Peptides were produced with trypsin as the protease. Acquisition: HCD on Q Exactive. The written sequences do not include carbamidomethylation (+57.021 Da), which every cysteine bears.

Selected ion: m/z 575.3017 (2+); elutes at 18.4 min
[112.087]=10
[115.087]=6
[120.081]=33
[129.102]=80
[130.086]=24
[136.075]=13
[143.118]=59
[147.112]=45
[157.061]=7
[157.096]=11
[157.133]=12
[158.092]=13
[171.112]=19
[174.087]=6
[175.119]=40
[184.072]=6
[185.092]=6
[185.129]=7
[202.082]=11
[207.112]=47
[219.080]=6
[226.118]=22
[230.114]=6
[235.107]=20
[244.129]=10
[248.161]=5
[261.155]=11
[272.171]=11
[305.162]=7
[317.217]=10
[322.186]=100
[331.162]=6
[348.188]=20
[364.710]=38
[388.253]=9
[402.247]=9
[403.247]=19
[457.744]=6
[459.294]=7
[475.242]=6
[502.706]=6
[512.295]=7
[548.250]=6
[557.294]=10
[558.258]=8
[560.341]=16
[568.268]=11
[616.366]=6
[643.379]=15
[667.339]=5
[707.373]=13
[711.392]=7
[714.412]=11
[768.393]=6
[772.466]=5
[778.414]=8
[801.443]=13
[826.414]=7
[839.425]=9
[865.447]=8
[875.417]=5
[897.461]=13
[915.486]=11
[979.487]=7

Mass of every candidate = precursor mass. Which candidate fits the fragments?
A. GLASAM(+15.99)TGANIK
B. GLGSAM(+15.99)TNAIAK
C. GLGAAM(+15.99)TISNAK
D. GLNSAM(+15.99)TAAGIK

Option D: GLNSAM(+15.99)TAAGIK. Counting the matched b and y ions gives 3 for A, 3 for B, 3 for C and 10 for D.

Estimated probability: 0.99
Marked peaks: 129.102 y1-H2O; 130.086 y1-NH3; 143.118 a2; 147.112 y1; 171.112 b2; 226.118 internal TAA-H2O; 244.129 internal TAA; 317.217 y3; 388.253 y4; 459.294 y5; 560.341 y6; 643.379 y7-CH4SO; 707.373 y7; 714.412 y8-CH4SO; 778.414 y8; 801.443 y9-CH4SO; 865.447 y9; 915.486 y10-CH4SO; 979.487 y10